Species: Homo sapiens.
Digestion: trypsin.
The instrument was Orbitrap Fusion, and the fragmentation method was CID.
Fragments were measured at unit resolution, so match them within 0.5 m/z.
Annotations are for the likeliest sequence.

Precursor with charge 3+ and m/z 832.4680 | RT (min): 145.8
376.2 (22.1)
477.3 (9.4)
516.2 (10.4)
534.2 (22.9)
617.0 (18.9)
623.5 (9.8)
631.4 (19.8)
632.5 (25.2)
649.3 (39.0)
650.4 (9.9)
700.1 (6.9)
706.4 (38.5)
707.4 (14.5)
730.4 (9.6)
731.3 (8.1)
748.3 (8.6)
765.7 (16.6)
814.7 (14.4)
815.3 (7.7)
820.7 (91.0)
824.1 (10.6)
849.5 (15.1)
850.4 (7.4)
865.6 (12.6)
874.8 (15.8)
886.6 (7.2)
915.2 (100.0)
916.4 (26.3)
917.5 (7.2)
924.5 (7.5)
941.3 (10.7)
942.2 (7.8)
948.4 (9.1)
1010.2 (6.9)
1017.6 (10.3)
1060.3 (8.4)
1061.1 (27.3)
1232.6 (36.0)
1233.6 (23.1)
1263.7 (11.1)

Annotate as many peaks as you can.
376.2: y1; 477.3: y2; 516.2: y3-H2O; 534.2: y3; 617.0: b10²⁺; 623.5: y10-H2O²⁺; 631.4: y4-H2O; 632.5: y10²⁺; 649.3: y4; 650.4: y4 isotope; 700.1: b12-H2O²⁺; 706.4: b4; 707.4: b4 isotope; 730.4: y5-H2O; 748.3: y5; 824.1: b14²⁺; 849.5: y6; 850.4: y6 isotope; 865.6: b15-H2O²⁺; 874.8: b15²⁺; 886.6: y16-H2O²⁺; 915.2: b16-H2O²⁺; 924.5: b16²⁺; 948.4: y7; 1010.2: b18²⁺; 1017.6: b7; 1060.3: b19²⁺; 1232.6: b10; 1233.6: b10 isotope; 1263.7: y10

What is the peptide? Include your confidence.
[+229.1629]-ITYVPITGGTPSMVTVDGTK[+229.1629]
Estimated probability: 99%

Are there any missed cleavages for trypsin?
The peptide contains none.

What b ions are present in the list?
b4, b7, b10, b14, b15, b16, b18 and b19.

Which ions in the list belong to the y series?
y1, y2, y3, y4, y5, y6, y7 and y10.

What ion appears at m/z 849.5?
m/z 849.5 is due to y6, that is, the last 6 residues (TVDGTK), charge 1+.